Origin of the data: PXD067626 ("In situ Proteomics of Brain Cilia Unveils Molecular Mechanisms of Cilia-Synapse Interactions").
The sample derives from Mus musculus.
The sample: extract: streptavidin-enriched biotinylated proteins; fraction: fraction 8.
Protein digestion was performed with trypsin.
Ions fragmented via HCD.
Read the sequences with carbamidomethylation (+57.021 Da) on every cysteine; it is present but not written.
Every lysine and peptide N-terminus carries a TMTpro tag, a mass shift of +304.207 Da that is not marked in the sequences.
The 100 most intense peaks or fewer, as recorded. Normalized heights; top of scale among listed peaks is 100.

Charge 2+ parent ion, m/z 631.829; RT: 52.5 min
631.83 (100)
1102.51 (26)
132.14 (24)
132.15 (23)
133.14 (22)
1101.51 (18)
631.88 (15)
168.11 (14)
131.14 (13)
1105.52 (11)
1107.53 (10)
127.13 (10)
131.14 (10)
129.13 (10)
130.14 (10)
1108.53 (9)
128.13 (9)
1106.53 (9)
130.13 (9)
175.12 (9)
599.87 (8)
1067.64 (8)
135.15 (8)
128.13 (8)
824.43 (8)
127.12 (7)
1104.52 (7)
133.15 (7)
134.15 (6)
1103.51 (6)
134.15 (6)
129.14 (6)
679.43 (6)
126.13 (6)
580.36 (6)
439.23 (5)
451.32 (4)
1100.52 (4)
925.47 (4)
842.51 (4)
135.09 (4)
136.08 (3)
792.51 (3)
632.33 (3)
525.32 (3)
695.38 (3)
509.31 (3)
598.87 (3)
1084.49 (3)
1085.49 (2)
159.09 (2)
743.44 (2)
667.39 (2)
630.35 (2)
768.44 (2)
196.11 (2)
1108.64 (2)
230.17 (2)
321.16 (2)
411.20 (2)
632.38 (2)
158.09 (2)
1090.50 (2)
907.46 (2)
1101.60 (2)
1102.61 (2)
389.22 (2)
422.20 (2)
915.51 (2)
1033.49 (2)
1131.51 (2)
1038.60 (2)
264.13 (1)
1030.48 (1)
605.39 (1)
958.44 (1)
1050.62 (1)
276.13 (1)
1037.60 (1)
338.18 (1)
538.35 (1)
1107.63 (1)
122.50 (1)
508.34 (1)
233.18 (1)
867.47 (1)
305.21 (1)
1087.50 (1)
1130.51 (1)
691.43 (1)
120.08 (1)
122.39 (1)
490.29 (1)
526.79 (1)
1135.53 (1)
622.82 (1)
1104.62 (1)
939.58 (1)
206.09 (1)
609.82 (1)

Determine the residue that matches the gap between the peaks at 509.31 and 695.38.
gap=186.07; residue=tryptophan (W); residue mass=186.08

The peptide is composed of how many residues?
The peptide is 7 residues long.

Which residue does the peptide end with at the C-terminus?
Arginine [R].

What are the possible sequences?
* GFWETYR - 0.99

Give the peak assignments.
175.12 = y1 | 338.18 = y2 | 439.23 = y3 | 509.31 = b2 | 695.38 = b3 | 824.43 = b4 | 925.47 = b5 | 158.09 = y1-NH3 | 321.16 = y2-NH3 | 422.20 = y3-NH3 | 907.46 = b5-H2O | 667.39 = a3 | 622.82 = precursor-H2O^2+ | 631.83 = precursor^2+ | 120.08 = imm. F | 136.08 = imm. Y | 159.09 = imm. W | 305.21 = tag ion | 126.13 = reporter ion | 127.12 = reporter ion | 127.13 = reporter ion | 128.13 = reporter ion | 128.13 = reporter ion | 129.13 = reporter ion | 129.14 = reporter ion | 130.13 = reporter ion | 130.14 = reporter ion | 131.14 = reporter ion | 131.14 = reporter ion | 132.14 = reporter ion | 132.15 = reporter ion | 133.14 = reporter ion | 133.15 = reporter ion | 134.15 = reporter ion | 134.15 = reporter ion | 135.15 = reporter ion | 632.33 = precursor^2+ 13C

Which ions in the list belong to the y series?
y1, y2 and y3.

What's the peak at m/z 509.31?
The peak at m/z 509.31 comes from b2, that is, the first 2 residues (GF), charge 1+.

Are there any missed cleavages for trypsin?
None.